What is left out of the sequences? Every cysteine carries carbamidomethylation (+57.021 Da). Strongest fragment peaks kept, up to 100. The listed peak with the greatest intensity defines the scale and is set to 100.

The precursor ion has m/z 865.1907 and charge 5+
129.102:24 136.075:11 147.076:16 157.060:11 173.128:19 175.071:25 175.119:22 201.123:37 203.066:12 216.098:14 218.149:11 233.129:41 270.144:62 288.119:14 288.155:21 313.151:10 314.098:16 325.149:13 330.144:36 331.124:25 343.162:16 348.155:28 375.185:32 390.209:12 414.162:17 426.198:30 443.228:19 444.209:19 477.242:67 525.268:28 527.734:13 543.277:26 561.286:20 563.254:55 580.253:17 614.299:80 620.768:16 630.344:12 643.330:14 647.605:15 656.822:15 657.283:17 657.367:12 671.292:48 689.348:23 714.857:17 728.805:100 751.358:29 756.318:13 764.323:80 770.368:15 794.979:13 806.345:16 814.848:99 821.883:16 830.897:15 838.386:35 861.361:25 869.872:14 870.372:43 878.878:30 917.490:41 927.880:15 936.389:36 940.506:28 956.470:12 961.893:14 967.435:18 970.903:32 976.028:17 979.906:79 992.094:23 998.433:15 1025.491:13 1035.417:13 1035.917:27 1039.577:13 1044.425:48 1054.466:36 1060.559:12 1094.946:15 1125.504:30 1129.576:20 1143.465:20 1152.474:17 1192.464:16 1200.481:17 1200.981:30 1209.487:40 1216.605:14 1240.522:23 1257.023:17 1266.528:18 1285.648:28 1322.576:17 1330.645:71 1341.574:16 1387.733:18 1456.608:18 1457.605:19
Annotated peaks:
136.075	imm Y
147.076	a2
157.060	b2-18
173.128	int SI-28
175.071	b2
175.119	y1
201.123	int SI
203.066	int DS
216.098	int NT
270.144	b3-18
288.119	int TAD
288.155	b3
330.144	int PYS-18
331.124	int DNT
343.162	int LDN
348.155	int PYS
375.185	b4
390.209	y3
414.162	int PDSN
444.209	b5-18
477.242	y4
527.734	y9^2+
543.277	b6-18
561.286	b6
563.254	y10^2+
614.299	y5
620.768	y11^2+
656.822	b13-18^2+
671.292	y12^2+
689.348	int PYSLLD
728.805	y13^2+
751.358	y6
764.323	y14^2+
814.848	y15^2+
838.386	y7
869.872	y16-18^2+
870.372	y16-17^2+
878.878	y16^2+
917.490	b9
927.880	y17-17^2+
936.389	y17^2+
967.435	y8
970.903	y18-18^2+
979.906	y18^2+
1035.417	y19-18^2+
1035.917	y19-17^2+
1044.425	y19^2+
1054.466	y9
1094.946	y20^2+
1125.504	y10
1129.576	b11
1143.465	y21-17^2+
1200.481	y22-18^2+
1200.981	y22-17^2+
1209.487	y22^2+
1216.605	b12
1240.522	y11
1257.023	y23-18^2+
1322.576	y24^2+
1330.645	b13
1341.574	y12
1456.608	y13
1457.605	y13 isotope
Peptide matches:
* SSISSVLKDPDSNPYSLLDNTESDQTADTDASESHHSTNR picked at isotope +1: 0.90
Formula: C175H274N52O76 | Monoisotopic mass: 4319.9174 Da | Intensity explained: 75% | From protein: RNA-binding protein FXR1 (FXR1, P51114) | Protein's organism: Homo sapiens | Measured neutral mass: 4320.917 Da (M+1 peak) | Order not fixed by the main ion series: S5-V6, L7-D9, P10-D11, P14-S16, D19-N20, T38-N39

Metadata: The sample was prepared from Homo sapiens. Sample conditions: clinical group: histologically normal; time: adult; material: ovary; extract: SDS-PAGE gel protein fractionation; method: gel fractionation, LTQ Orbitrap Elite; fraction: 11. Proteins were cut into peptides with trypsin. Note that fragmentation was by HCD.